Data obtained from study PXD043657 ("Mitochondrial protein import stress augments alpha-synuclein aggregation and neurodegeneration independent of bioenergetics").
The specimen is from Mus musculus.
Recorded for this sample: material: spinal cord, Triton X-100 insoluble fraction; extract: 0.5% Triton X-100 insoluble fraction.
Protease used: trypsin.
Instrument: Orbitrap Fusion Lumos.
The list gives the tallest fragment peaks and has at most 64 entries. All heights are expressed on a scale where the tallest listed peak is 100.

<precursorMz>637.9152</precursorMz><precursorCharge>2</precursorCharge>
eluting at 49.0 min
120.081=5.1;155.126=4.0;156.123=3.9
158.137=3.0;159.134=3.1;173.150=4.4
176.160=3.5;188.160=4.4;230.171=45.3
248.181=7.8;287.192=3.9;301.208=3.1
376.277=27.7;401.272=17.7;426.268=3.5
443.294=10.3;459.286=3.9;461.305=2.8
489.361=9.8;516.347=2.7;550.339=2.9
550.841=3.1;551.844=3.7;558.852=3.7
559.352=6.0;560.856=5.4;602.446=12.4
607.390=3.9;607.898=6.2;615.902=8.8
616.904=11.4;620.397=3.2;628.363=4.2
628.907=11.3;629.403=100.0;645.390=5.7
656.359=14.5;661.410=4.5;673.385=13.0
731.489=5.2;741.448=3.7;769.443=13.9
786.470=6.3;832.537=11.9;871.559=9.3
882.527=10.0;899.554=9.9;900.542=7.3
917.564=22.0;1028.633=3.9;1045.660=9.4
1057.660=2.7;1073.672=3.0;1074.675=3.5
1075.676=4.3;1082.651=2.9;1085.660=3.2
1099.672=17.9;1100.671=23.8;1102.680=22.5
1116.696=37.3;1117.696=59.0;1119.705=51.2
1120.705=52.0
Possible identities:
1) [TMT6plex]-GRTELLK[TMT6plex]: 0.80
2) [TMT6plex]-GRTEILK[TMT6plex]: 0.15
Leucine and isoleucine cannot be told apart here.
Ions assigned, assuming the first: 230.171: intact tag, 287.192: b1, 376.277: y1, 426.268: b2-NH3, 443.294: b2, 489.361: y2, 516.347: a3, 602.446: y3, 628.907: precursor-H2O(2+), 629.403: precursor-NH3(2+), 645.390: a4, 656.359: b4-NH3, 673.385: b4, 731.489: y4, 769.443: b5-NH3, 786.470: b5, 832.537: y5, 871.559: a6, 882.527: b6-NH3, 899.554: b6